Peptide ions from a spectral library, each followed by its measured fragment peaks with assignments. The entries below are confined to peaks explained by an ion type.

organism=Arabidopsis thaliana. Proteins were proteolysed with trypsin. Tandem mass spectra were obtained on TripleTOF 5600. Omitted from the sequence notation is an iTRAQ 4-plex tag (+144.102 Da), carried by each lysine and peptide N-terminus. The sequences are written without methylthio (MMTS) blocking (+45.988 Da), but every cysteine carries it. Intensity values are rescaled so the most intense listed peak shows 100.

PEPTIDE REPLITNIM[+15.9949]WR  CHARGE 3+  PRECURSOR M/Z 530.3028
[612.394:100] (a4)
[640.390:67] (b4)
[772.404:55] (y6-CH4SO)
[671.365:41] (y5-CH4SO)
[725.482:37] (a5)
[377.237:34] (b5²⁺)
[557.317:30] (y4-CH4SO)
[159.091:29] (W immonium)
[836.420:29] (y6)
[510.288:27] (b3-NH3)
[361.195:27] (y2)
[524.630:26] (parent-NH3³⁺)
[735.360:25] (y5)
[968.564:24] (b7)
[430.252:22] (b2)
[753.465:22] (b5)
[402.253:17] (a2)
[413.222:17] (b2-NH3)
How sure: 90%

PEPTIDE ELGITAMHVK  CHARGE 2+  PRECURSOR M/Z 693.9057
[291.211:100] (y1)
[145.107:67] (intact tag)
[729.419:66] (b6)
[557.345:65] (b4)
[444.263:64] (b3)
[527.338:48] (y3)
[387.230:44] (b2)
[640.367:41] (b5-H2O)
[658.383:41] (b5)
[246.157:40] (a1)
[274.155:36] (b1)
[711.419:33] (b6-H2O)
[1000.560:33] (y8)
[1096.628:29] (y9-NH3)
[359.238:24] (a2)
[860.444:21] (b7)
[684.893:16] (parent-H2O²⁺)
How sure: 99%

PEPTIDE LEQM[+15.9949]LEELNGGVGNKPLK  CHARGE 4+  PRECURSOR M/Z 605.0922
[1271.778:100] (y10)
[1157.722:81] (y9)
[501.351:77] (y3)
[515.292:68] (b3)
[291.211:51] (y1)
[1033.505:47] (b7)
[387.235:46] (b2)
[472.810:40] (y6²⁺)
[662.334:39] (b4)
[775.413:37] (b5)
[1384.856:32] (y11)
[1100.704:28] (y8)
[1367.848:26] (y11-NH3)
[1642.959:23] (y13)
[1254.728:23] (y10-NH3)
[757.449:23] (y12²⁺)
[904.441:19] (b6)
[944.618:18] (y6)
[258.197:17] (b1)
[645.302:17] (b4-NH3)
[102.055:16] (E immonium)
How sure: 99%

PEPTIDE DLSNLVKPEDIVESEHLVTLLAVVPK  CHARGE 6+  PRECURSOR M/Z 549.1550
[388.263:100] (y2)
[574.292:26] (b4)
[1399.771:21] (b10)
[687.381:17] (b5)
[1058.645:14] (b7)
[1512.860:11] (b11)
[2502.383:11] (b20-H2O)
[2407.295:9] (b19)
[2633.483:8] (b21)
[487.333:8] (y3)
[2704.539:7] (b22)
[2094.109:7] (b16)
[614.325:7] (internal KPED)
[373.216:7] (b2)
[556.283:7] (b4-H2O)
[442.243:6] (b3-H2O)
[2207.188:6] (b17)
[460.254:5] (b3)
[769.426:4] (b18³⁺)
[840.807:4] (b20³⁺)
[786.446:4] (b6)
[455.211:4] (internal PEDI)
[1611.938:3] (b12)
How sure: 99%